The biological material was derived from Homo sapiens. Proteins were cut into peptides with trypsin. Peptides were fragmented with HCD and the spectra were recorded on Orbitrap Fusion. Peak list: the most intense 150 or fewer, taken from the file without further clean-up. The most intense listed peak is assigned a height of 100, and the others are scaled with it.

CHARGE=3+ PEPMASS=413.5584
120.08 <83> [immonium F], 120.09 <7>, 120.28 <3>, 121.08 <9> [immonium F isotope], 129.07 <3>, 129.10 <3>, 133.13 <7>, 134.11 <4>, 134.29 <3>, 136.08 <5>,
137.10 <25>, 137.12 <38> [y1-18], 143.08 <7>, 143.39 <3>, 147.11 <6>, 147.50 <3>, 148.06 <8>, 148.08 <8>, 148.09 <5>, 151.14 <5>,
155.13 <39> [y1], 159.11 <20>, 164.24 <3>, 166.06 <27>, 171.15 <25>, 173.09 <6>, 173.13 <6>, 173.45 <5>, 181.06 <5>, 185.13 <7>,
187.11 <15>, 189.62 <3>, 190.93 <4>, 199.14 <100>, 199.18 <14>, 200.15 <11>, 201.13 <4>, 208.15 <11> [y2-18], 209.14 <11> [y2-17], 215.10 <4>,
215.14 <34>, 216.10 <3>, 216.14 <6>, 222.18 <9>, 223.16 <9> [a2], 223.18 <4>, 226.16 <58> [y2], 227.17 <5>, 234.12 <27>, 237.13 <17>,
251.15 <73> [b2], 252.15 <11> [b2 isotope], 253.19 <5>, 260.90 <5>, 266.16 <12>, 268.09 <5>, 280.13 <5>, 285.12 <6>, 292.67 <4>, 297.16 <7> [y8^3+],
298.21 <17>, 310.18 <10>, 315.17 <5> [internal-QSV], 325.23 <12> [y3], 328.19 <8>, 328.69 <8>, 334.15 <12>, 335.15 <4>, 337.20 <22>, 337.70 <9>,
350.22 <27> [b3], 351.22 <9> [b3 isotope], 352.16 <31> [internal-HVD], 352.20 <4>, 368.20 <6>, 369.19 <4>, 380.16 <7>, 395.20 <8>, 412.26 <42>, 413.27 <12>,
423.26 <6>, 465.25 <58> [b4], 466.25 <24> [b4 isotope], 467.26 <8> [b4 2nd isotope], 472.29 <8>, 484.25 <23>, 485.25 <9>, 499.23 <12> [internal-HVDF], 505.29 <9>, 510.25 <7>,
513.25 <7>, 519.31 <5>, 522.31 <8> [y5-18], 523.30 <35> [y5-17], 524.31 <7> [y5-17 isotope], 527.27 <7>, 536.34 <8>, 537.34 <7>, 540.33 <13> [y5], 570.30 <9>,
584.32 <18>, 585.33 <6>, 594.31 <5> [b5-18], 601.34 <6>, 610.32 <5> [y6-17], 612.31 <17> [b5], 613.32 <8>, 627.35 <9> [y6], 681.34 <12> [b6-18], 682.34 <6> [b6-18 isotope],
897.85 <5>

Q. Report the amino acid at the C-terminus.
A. Lysine (K).

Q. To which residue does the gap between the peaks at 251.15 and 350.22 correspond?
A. The gap is 99.07, which matches valine (V), residue mass 99.07.

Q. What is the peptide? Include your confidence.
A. IHVDFSQSVAK(+8), very high